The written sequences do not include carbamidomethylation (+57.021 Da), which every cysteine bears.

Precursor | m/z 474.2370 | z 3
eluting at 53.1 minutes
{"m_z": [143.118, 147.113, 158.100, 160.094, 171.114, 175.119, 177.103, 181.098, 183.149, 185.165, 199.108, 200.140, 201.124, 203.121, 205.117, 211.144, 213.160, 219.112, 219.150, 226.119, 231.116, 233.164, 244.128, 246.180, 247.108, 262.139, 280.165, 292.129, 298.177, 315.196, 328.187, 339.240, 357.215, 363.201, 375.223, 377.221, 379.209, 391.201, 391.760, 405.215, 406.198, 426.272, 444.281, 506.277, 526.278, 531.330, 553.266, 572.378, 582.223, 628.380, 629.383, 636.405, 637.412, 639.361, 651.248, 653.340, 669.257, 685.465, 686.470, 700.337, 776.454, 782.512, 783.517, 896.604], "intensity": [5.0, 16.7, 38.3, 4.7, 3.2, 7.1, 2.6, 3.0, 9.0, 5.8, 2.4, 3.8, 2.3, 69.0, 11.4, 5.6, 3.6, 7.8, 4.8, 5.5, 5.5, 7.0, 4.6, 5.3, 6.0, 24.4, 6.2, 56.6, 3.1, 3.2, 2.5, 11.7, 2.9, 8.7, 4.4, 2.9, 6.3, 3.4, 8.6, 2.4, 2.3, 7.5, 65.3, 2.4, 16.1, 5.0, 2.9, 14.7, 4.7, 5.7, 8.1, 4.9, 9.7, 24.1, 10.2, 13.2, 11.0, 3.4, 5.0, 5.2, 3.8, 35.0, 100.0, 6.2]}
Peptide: HNESNSILFFGR
Confidence in the match: probable, 90%
Alternative assignments: n/a
Modified residues: none; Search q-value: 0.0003; Source protein: Serpin B13 (SERPINB13, Q9UIV8); Protein's organism: Homo sapiens
Fragment ions:
175.119  y1
379.209  y3
526.278  y4
639.361  y5
582.223  b5
669.257  b6
651.248  b6-H2O
Looks chimeric with: MVSGFIPLKPTVK, 3+, precursor 472.95. Ions: y1 147.113, b2 231.116, y2 246.180, y4 444.281, y5 572.378, y6 685.465, y7 782.512

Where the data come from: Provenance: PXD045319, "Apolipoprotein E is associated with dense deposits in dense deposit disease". Taxon: Homo sapiens. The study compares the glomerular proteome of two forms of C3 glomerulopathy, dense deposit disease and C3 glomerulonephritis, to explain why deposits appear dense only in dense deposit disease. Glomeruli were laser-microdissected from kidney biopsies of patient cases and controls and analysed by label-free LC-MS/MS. Recorded for this sample: material: laser-microdissected glomeruli (FFPE kidney biopsy); clinical group: dense deposit disease. Peptides were generated by digestion with trypsin.